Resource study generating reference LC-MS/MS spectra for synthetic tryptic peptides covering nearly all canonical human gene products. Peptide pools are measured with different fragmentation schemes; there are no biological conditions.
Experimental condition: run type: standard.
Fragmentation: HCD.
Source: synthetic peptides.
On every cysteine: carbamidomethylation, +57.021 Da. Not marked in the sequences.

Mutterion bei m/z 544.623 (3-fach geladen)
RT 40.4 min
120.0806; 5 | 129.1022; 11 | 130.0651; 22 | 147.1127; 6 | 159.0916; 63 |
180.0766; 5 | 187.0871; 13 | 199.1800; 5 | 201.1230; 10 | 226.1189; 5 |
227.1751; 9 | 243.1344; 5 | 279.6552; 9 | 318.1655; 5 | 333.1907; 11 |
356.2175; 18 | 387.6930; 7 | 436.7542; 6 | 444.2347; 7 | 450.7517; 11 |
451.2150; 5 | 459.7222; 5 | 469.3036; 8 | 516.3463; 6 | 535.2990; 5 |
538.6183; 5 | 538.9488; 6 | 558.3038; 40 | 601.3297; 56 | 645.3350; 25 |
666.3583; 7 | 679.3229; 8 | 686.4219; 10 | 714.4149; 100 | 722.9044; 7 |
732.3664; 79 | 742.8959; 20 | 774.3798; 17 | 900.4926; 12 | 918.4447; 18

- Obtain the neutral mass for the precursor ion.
  Neutral mass = 3 × (m/z − 1.00728) = 1630.847 Da.

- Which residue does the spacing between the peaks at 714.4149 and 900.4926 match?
  The gap is 186.0777, which matches tryptophan (W), residue mass 186.0793.

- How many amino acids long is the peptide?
  13 residues long.

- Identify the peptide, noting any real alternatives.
  TRITELWSSPQWK
Confidence in the match: almost certain

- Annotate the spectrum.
  714.4149 b6 | 732.3664 y6 | 159.0916 Imm-W | 601.3297 b5 | 558.3038 y4 | 645.3350 y5 | 918.4447 y7 | 900.4926 b7 | 129.1022 y1-H2O | 333.1907 y2 | 450.7517 b7^2 | 686.4219 a6 | 279.6552 y4^2 | 147.1127 y1 | 538.9488 precursor-NH3^3 | 459.7222 y7^2 | 538.6183 precursor-H2O^3 | 451.2150 y7-NH3^2 | 226.1189 internal PQ | 243.1344 internal EL

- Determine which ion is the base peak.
  m/z 714.4149 corresponds to b6, i.e. the first 6 residues (TRITEL), charge 1+.

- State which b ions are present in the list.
  b5, b6 and b7.

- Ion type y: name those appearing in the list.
  y1, y2, y4, y5, y6 and y7.

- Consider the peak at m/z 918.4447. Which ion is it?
  m/z 918.4447 is labelled y7, which refers to the last 7 residues (WSSPQWK), charge 1+.